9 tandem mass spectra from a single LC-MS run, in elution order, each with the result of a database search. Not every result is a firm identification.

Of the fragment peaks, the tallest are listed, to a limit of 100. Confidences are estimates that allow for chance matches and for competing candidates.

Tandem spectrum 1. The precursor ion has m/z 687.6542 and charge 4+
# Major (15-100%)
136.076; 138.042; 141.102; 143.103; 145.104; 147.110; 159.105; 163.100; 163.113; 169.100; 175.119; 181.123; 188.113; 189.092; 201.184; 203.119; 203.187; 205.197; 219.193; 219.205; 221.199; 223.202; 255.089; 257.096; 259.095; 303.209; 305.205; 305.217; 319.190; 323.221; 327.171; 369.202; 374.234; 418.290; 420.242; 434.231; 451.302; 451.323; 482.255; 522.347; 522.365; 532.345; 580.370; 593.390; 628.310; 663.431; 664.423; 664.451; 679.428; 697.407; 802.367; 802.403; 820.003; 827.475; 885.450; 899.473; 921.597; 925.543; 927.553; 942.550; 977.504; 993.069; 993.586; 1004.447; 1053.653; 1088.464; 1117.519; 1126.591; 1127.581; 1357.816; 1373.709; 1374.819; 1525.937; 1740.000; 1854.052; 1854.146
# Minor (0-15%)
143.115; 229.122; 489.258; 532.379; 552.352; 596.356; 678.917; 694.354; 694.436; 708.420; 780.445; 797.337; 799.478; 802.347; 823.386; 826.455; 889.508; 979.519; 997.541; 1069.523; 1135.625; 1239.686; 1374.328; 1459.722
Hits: {"K(itraq8)YTEVK(itraq8)PALTNMVAAAK(itraq8)": "90%", "(itraq8)-KYTEVK(itraq8)PALTNMVAAAK(itraq8)": "5%"}
The doubt is over which residue is modified.
Molecular formula: C103[13C]21H211N30[15N]3O33S | Calculated monoisotopic mass: 2746.6183 Da | Backbone bonds with an ion: 12 of 16
Peak labels (top candidate): 451.32 (y1 +K(itraq8)) | 522.35 (y2 +A) | 593.39 (y3 +A) | 664.42 (y4 +A) | 697.41 (b3 +K(itraq8)YT) | 826.46 (b4 +E) | 925.54 (b5 +V) | 1357.82 (b6 +K(itraq8)) | 679.43 (b6²⁺) | 1525.94 (b8 +PA) | 820.00 (b9²⁺ +L) | 927.55 (b11²⁺ +TN) | 993.07 (b12²⁺ +M) | 628.31 (internal PALTNM) | 136.08 (immonium Y)

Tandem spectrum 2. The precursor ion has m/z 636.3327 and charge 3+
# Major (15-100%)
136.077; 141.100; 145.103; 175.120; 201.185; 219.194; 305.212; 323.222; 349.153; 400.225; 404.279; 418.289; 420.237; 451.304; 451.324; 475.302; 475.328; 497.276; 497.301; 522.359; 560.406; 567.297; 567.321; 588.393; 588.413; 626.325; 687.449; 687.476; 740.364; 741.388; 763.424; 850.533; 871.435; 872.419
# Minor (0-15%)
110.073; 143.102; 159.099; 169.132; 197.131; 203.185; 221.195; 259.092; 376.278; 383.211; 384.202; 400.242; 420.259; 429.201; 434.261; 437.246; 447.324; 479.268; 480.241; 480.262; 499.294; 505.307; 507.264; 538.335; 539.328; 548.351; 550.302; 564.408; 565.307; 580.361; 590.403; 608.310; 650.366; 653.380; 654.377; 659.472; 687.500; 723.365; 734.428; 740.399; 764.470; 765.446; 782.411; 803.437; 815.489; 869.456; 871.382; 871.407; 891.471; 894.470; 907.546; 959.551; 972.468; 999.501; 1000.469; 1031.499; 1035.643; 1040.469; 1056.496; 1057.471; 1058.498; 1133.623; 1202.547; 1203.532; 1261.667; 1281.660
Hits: {"(itraq8)-VALVYGQMNEPPGAR isolated at M+1": "45%", "(itraq8)-VALVYGQ(deam)MNEPPGAR": "40%"}
A deamidated peptide is hard to tell from a heavier isotope of the unmodified one.
Peak labels (top candidate): 175.12 (y1 +R) | 400.23 (y4 +PGA) | 497.28 (y5 +P) | 626.33 (y6 +E) | 740.36 (y7 +N) | 871.41 (y8 +M) | 1056.50 (y10 +GQ) | 404.28 (b1 +(itraq8)-V) | 588.39 (b3 +AL) | 687.48 (b4 +V) | 850.53 (b5 +Y) | 907.55 (b6 +G) | 383.21 (y4-NH3) | 480.26 (y5-NH3) | 608.31 (y6-H2O) | 1202.55 (y11-NH3) | 447.32 (a2) | 560.41 (a3) | 659.47 (a4) | 136.08 (immonium Y) | 305.21 (cleaved tag)

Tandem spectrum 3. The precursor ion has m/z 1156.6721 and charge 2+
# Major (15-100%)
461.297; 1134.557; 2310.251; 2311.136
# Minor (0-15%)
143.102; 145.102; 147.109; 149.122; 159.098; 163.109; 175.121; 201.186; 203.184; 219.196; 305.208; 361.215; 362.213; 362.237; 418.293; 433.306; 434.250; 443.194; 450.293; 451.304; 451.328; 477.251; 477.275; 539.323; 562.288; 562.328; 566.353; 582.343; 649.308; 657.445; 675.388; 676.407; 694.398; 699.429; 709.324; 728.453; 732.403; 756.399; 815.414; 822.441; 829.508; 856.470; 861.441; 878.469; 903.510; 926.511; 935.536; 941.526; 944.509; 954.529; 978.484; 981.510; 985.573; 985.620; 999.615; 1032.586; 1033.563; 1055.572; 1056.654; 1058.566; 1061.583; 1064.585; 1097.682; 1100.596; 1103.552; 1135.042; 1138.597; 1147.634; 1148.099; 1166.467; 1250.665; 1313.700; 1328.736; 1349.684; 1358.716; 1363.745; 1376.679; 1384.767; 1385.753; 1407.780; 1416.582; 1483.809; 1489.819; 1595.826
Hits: {"(itraq8)-GVPVATVAVNN(deam)ATNAGLLAVR": "80%"}
Peak labels: 175.12 (y1 +R) | 985.57 (y10) | 1100.60 (y11 +N(deam)) | 1313.70 (y13 +VN) | 1384.77 (y14 +A) | 1483.81 (y15 +V) | 926.51 (y19²⁺) | 362.24 (b1 +(itraq8)-G) | 461.30 (b2 +V) | 728.45 (b5 +PVA) | 829.51 (b6 +T) | 999.62 (b8 +VA) | 433.31 (a2) | 1147.63 (precursor-H2O²⁺) | 305.21 (cleaved tag)

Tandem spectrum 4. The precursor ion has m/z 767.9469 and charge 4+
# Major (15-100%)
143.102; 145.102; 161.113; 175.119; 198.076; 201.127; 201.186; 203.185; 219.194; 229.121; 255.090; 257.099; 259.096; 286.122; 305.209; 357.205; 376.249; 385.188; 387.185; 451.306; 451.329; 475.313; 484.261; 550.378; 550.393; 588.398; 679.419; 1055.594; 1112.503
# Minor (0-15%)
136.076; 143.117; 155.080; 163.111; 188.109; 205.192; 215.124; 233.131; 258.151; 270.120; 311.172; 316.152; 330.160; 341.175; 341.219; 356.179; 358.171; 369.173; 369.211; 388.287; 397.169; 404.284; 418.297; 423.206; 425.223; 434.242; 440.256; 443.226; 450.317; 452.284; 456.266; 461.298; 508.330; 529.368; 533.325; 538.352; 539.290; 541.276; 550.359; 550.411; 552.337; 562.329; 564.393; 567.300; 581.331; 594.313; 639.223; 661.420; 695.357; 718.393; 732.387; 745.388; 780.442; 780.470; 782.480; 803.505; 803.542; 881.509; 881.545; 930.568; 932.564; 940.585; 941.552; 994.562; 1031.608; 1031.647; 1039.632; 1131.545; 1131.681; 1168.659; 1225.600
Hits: {"VETGVLK(itraq8)PGMVVTFGPTGLTTEVK(itraq8)": "90%"}
Molecular formula: C125[13C]14H234N32[15N]2O40S | Calculated monoisotopic mass: 3067.7453 Da | Backbone bonds with an ion: 9 of 23
Peak labels: 451.31 (y1 +K(itraq8)) | 550.39 (y2 +V) | 679.42 (y3 +E) | 780.47 (y4 +T) | 881.51 (y5 +T) | 229.12 (b2 +VE) | 330.16 (b3 +T) | 387.19 (b4 +G) | 1031.65 (b7 +VLK(itraq8)) | 661.42 (y3-H2O) | 718.39 (y11-H2O²⁺) | 369.17 (b4-H2O) | 581.33 (b6-H2O) | 1168.66 (b9-NH3) | 201.13 (a2) | 305.21 (cleaved tag)

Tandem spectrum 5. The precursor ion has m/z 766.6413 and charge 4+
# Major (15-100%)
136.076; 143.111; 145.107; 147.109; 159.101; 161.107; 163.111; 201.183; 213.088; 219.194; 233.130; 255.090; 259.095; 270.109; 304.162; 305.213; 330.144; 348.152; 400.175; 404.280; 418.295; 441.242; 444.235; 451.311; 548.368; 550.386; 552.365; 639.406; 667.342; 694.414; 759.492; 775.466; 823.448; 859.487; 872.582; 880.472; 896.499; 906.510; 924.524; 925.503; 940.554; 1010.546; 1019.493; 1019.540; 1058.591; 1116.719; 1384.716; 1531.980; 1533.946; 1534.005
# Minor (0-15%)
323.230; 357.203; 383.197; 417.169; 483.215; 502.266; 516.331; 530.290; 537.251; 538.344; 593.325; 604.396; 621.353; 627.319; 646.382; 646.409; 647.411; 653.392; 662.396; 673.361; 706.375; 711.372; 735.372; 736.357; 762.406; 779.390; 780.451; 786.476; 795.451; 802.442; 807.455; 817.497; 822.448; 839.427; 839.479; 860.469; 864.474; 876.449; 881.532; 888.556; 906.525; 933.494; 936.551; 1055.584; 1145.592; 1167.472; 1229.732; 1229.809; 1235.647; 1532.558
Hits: {"K(itraq8)FGGETPYSIMFGPDIC(cam)GYSTK(itraq8)": "80%"}
Peak labels: 451.31 (y1 +K(itraq8)) | 552.37 (y2 +T) | 639.41 (y3 +S) | 802.44 (y4 +Y) | 859.49 (y5 +G) | 1019.49 (y6 +C(cam)) | 694.41 (b4) | 823.45 (b5 +E) | 924.52 (b6 +T) | 1384.72 (b10) | 906.51 (b6-H2O) | 502.27 (b7-H2O²⁺) | 627.32 (b9-H2O²⁺) | 330.14 (internal PYS-H2O) | 348.15 (internal PYS) | 136.08 (immonium Y)

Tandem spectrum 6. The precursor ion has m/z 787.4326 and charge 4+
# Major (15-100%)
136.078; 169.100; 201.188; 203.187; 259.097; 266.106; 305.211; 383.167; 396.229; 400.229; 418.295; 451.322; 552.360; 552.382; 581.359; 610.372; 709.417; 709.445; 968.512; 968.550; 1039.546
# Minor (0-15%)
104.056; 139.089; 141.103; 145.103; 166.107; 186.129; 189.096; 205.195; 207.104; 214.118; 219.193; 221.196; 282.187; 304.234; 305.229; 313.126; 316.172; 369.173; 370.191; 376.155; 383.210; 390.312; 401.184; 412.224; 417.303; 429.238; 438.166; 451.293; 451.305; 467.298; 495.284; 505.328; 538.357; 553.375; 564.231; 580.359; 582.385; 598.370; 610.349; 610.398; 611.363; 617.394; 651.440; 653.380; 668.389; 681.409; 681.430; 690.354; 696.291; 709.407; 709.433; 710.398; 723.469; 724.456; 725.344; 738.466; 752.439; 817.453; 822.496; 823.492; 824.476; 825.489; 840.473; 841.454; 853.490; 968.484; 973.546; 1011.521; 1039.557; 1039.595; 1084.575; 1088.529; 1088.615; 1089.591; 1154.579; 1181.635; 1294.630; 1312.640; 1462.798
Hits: {"(itraq8)-LYQMQAN(deam)GTLLFPAINVNDSVTK(itraq8)": "90%"}
Molecular formula: C127[13C]14H228N34[15N]2O42S | Calculated monoisotopic mass: 3145.6943 Da | Backbone bonds with an ion: 14 of 22
Peak labels: 451.32 (y1 +K(itraq8)) | 552.36 (y2 +T) | 651.44 (y3 +V) | 738.47 (y4 +S) | 853.49 (y5 +D) | 968.55 (y15²⁺) | 418.30 (b1 +(itraq8)-L) | 581.36 (b2 +Y) | 709.42 (b3 +Q) | 840.47 (b4 +M) | 968.51 (b5 +Q) | 1039.56 (b6 +A) | 1154.58 (b7 +N(deam)) | 1312.64 (b9 +GT) | 1294.63 (b9-H2O) | 553.38 (a2) | 681.43 (a3) | 136.08 (immonium Y) | 305.21 (cleaved tag)

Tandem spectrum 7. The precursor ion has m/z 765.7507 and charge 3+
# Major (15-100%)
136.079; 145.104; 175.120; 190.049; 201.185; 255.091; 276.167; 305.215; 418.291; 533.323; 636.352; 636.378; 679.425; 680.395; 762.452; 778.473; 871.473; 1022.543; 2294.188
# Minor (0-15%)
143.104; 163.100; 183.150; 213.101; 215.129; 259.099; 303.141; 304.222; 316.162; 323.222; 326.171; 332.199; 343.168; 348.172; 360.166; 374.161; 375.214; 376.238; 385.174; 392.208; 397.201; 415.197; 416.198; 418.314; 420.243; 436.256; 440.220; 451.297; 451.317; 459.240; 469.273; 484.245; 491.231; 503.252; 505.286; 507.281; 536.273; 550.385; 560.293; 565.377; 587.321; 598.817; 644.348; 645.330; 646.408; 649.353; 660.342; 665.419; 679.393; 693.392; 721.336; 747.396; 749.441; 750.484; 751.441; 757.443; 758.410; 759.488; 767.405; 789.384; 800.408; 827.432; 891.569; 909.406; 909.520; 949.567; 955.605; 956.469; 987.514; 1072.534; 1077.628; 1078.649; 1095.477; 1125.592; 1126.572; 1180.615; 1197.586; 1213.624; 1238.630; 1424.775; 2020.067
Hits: {"(itraq8)-IFNVLGEPIDNLGPVDTR, carrying a sodium ion in place of a proton (+21.982 Da) at an undetermined site": "90%"}
Peak labels: 175.12 (y1 +R) | 276.17 (y2 +T) | 587.32 (y5 +PVD) | 644.35 (y6 +G) | 871.47 (y8 +NL) | 598.82 (y11²⁺ +PID) | 418.29 (b1 +(itraq8)-I) | 778.47 (b4 +FNV) | 891.57 (b5 +L) | 1424.78 (b10) | 2020.07 (b16) | 374.16 (y3-NH3) | 800.41 (y15-NH3²⁺) | 750.48 (a4) | 326.17 (internal PID) | 305.22 (cleaved tag)

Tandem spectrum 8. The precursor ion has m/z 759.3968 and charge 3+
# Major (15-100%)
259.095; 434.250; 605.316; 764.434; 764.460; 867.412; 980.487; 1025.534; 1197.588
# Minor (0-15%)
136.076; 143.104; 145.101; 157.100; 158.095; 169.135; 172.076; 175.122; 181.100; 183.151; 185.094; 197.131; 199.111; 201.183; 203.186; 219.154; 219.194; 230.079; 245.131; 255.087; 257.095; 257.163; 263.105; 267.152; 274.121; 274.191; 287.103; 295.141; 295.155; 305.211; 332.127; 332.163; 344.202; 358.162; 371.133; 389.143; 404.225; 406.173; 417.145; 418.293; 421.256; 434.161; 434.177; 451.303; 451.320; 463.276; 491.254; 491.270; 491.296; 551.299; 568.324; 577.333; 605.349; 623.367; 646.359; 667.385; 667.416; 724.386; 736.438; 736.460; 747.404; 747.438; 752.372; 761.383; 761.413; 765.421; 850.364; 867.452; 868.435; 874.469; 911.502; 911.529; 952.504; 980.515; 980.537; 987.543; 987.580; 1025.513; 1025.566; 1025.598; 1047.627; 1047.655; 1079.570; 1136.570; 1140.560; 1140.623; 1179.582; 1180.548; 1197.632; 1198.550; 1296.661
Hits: {"(itraq8)-EGNFDLVGN(deam)NFPVFFVR": "90%", "(itraq8)-EGNFDLVGNN(deam)FPVFFVR": "5%"}
The doubt is over which residue is modified.
Molecular formula: C100[13C]7H154N25[15N]O29 | Calculated monoisotopic mass: 2275.1580 Da | Backbone bonds with an ion: 16 of 16
Peak labels (top candidate): 175.12 (y1 +R) | 274.19 (y2 +V) | 421.26 (y3 +F) | 568.32 (y4 +F) | 667.39 (y5 +V) | 764.43 (y6 +P) | 911.50 (y7 +F) | 1025.57 (y8 +N) | 1140.56 (y9 +N(deam)) | 1197.59 (y10 +G) | 1296.66 (y11 +V) | 434.25 (b1 +(itraq8)-E) | 491.27 (b2 +G) | 605.32 (b3 +N) | 752.37 (b4 +F) | 867.41 (b5 +D) | 980.49 (b6 +L) | 1079.57 (b7 +V) | 1136.57 (b8 +G) | 158.10 (y1-NH3) | 257.16 (y2-NH3) | 404.23 (y3-NH3) | 551.30 (y4-NH3) | 747.40 (y6-NH3) | 1180.55 (y10-NH3) | 850.36 (b5-NH3) | 463.28 (a2) | 577.33 (a3) | 724.39 (a4) | 295.14 (internal FF) | 434.16 (internal GNFD) | 305.21 (cleaved tag)

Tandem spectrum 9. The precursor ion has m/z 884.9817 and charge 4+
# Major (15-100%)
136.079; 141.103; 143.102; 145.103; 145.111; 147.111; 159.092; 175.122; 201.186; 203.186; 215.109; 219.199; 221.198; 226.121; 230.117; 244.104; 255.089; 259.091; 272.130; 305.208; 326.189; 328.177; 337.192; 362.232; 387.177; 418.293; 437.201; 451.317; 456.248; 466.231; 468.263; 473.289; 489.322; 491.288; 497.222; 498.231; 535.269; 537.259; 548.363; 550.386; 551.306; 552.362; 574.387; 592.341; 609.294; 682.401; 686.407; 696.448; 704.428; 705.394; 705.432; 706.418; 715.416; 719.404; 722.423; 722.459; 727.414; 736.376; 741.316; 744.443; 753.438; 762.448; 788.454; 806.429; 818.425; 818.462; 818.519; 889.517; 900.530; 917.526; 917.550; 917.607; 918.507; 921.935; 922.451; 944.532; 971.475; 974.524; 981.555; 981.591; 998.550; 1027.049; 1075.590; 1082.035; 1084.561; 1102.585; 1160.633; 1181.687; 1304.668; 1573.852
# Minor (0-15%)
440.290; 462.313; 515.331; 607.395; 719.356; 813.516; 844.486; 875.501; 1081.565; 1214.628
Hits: {"(itraq8)-GVMLGPDQPVILHM(ox)LDIPPAAESLN(deam)GVK(itraq8)": "75%", "(itraq8)-GVMLGPDQPVILHM(ox)LDIPPAAESLNGVK(itraq8) isolated at M+1": "10%"}
A deamidated peptide is hard to tell from a heavier isotope of the unmodified one.
Peak labels (top candidate): 451.32 (y1 +K(itraq8)) | 550.39 (y2 +V) | 722.42 (y4 +N(deam)G) | 362.23 (b1 +(itraq8)-G) | 592.34 (b3 +VM) | 705.43 (b4 +L) | 762.45 (b5 +G) | 974.52 (b7 +PD) | 1102.59 (b8 +Q) | 1075.59 (b17²⁺) | 704.43 (y4-H2O) | 1160.63 (y19-H2O²⁺) | 744.44 (b5-H2O) | 1084.56 (b8-H2O)

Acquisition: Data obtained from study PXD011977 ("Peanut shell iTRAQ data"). The sample material stems from Arachis hypogaea. Recorded for this sample: run type: fraction series; material: shell; extract: high-pH reversed-phase peptide fraction; itraq channels: mixed treatment conditions. For digestion, trypsin was used. Acquired on TripleTOF 5600.